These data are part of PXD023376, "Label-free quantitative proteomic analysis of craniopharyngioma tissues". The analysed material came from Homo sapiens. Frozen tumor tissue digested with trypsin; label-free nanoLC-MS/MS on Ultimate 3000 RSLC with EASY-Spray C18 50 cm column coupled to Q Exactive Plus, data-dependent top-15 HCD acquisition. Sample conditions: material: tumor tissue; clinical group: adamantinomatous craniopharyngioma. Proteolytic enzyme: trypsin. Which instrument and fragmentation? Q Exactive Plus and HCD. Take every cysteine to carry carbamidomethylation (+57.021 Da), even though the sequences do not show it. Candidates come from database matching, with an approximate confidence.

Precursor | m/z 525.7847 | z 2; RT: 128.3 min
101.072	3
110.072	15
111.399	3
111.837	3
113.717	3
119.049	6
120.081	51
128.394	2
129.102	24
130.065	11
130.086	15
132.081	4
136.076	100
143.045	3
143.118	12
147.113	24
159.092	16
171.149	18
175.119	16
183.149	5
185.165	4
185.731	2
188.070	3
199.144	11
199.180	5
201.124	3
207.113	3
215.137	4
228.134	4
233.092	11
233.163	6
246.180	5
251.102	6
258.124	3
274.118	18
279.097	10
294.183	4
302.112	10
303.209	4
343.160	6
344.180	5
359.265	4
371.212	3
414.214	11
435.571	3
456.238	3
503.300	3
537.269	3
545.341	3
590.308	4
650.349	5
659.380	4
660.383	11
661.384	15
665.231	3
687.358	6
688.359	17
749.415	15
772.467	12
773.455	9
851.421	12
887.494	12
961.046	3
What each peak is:
- 147.113: y1 +K
- 246.180: y2 +V
- 359.265: y3 +L
- 545.341: y4 +W
- 659.380: y5 +N
- 772.467: y6 +L
- 887.494: y7 +D
- 279.097: b2 +YD
- 129.102: y1-H2O
- 130.086: y1-NH3
- 251.102: a2
- 343.160: internal DLN
- 414.214: internal LNW
- 136.076: imm. Y
- 159.092: imm. W
Candidate: YDLNWLVK (99%)
Precursor mass error: +0.3 ppm | Intensity explained: 40% | Backbone bonds with an ion: 7 of 7 | From protein: Trimethyllysine dioxygenase, mitochondrial (TMLHE, Q9NVH6) | Protein positions: 128-135 | Species: Homo sapiens